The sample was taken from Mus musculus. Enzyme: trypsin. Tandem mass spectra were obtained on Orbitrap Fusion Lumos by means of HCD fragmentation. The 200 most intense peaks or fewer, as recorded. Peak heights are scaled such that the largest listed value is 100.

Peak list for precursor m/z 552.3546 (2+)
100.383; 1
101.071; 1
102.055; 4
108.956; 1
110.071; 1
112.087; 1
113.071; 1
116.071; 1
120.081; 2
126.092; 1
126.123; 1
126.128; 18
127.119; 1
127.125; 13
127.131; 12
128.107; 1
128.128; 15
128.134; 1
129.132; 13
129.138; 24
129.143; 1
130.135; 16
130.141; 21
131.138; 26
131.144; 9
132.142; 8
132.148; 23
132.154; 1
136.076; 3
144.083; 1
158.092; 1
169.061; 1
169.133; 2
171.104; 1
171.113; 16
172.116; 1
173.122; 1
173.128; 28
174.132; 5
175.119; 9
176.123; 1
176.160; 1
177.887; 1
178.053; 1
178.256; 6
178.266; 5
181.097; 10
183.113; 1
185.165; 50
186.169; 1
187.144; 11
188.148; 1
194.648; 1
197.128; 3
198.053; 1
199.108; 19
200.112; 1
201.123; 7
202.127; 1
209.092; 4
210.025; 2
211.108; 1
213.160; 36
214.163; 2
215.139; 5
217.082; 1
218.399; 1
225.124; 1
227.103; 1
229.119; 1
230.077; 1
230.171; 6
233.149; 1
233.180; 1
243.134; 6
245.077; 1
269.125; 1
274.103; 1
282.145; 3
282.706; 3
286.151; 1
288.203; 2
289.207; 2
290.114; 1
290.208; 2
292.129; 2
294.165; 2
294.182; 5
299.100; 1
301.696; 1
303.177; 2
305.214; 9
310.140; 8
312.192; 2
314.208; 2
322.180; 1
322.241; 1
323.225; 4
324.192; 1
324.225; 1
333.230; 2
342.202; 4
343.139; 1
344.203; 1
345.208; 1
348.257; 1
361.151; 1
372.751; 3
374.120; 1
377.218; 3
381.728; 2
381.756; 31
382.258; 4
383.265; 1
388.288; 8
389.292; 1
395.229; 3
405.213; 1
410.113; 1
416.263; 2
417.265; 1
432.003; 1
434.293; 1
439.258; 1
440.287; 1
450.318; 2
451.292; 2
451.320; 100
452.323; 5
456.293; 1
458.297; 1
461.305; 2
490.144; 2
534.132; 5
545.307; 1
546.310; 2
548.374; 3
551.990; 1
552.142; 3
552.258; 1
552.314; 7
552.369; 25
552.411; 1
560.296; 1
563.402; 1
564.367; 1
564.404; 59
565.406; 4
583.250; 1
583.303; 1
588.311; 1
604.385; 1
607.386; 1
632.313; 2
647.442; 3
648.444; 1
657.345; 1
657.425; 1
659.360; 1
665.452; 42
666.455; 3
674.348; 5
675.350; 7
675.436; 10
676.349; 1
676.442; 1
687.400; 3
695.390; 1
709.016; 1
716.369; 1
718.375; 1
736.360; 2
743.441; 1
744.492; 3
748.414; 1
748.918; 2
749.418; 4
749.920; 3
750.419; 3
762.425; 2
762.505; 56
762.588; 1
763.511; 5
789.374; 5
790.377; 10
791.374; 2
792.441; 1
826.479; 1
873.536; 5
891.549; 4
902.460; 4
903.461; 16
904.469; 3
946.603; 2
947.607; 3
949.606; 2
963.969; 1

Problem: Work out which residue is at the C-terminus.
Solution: That is lysine (K).

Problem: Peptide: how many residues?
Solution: 7 amino acid residues.

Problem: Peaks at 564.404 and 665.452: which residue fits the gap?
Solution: The spacing of 101.048 matches threonine (T), whose residue mass is 101.048.

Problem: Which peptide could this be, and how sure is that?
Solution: {"VLEPTLK(tmtpro)": 0.95}

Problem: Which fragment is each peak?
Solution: 102.055 -> E immonium, 126.123 -> tag reporter, 126.128 -> tag reporter, 127.119 -> tag reporter, 127.125 -> tag reporter, 127.131 -> tag reporter, 128.128 -> tag reporter, 128.134 -> tag reporter, 129.132 -> tag reporter, 129.138 -> tag reporter, 129.143 -> tag reporter, 130.135 -> tag reporter, 130.141 -> tag reporter, 131.138 -> tag reporter, 131.144 -> tag reporter, 132.142 -> tag reporter, 132.148 -> tag reporter, 132.154 -> tag reporter, 171.113 -> PT-CO internal, 172.116 -> PT-CO internal iso1, 181.097 -> PT-H2O internal, 185.165 -> a2, 186.169 -> a2 iso1, 187.144 -> TL-CO internal, 188.148 -> TL-CO internal iso1, 197.128 -> TL-H2O internal, 199.108 -> PT internal, 200.112 -> PT internal iso1, 209.092 -> EP-H2O internal, 213.160 -> b2, 214.163 -> b2 iso1, 215.139 -> TL internal, 225.124 -> LE-H2O internal, 227.103 -> EP internal, 243.134 -> LE internal, 294.182 -> PTL-H2O internal, 305.214 -> cleaved tag, 312.192 -> PTL internal, 314.208 -> a3, 324.192 -> b3-H2O, 342.202 -> b3, 372.751 -> y4-H2O²⁺, 381.756 -> y4²⁺, 382.258 -> y4²⁺ iso1, 434.293 -> y1-NH3, 439.258 -> b4, 451.320 -> y1, 452.323 -> y1 iso1, 564.404 -> y2, 565.406 -> y2 iso1, 647.442 -> y3-H2O, 648.444 -> y3-H2O iso1, 665.452 -> y3, 666.455 -> y3 iso1, 744.492 -> y4-H2O, 762.505 -> y4, 763.511 -> y4 iso1, 873.536 -> y5-H2O, 891.549 -> y5

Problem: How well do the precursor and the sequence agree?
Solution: Calculated m/z 552.3534 implies an error of +2.2 ppm.

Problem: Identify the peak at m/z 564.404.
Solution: That's y2 at m/z 564.404, in other words the last 2 residues (LK), charge 1+.

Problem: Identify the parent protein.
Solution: Vitamin D-binding protein (Gc, P21614), residues 364 to 370.

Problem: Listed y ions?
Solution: y1, y2, y3, y4 and y5.